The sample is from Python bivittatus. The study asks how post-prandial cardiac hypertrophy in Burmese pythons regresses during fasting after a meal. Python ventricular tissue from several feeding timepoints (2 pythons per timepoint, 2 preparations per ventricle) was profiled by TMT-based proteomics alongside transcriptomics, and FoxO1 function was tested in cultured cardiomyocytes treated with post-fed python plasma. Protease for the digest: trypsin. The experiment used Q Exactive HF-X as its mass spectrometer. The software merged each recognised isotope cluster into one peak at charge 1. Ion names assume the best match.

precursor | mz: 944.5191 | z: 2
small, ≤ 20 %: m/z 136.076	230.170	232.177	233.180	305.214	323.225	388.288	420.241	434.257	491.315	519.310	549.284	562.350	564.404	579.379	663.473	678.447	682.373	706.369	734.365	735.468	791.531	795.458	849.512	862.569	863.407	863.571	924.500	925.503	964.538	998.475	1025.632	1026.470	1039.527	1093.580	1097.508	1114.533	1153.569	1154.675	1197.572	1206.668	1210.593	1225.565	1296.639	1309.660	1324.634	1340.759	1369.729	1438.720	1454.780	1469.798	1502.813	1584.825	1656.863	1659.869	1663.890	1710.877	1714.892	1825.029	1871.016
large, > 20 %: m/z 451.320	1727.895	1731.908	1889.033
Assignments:
451.320: y1 +K[TMTpro]
579.379: y2 +Q
678.447: y3 +V
735.468: y4 +G
849.512: y5 +N
964.538: y6 +D
1093.580: y7 +E
1206.668: y8 +I
1369.729: y9 +Y
420.241: b1 +[TMTpro]-D
519.310: b2 +V
682.373: b3 +Y
795.458: b4 +I
924.500: b5 +E
1039.527: b6 +D
1153.569: b7 +N
1210.593: b8 +G
1309.660: b9 +V
562.350: y2-NH3
491.315: a2
136.076: Imm-Y
305.214: cleaved tag
Peptide call: [TMTpro]-DVYIEDNGVQK[TMTpro], near certain
PTMs: a TMTpro tag on the N-terminus and a TMTpro tag on K11 | Calculated mass: 1887.0235 Da | Source protein: Queuosine 5'-phosphate N-glycosylase/hydrolase (CUNH9orf64, A0A9F2WFL8) | Location: 20-30 | Observed mass: 1887.024 Da | Order taken from the database: none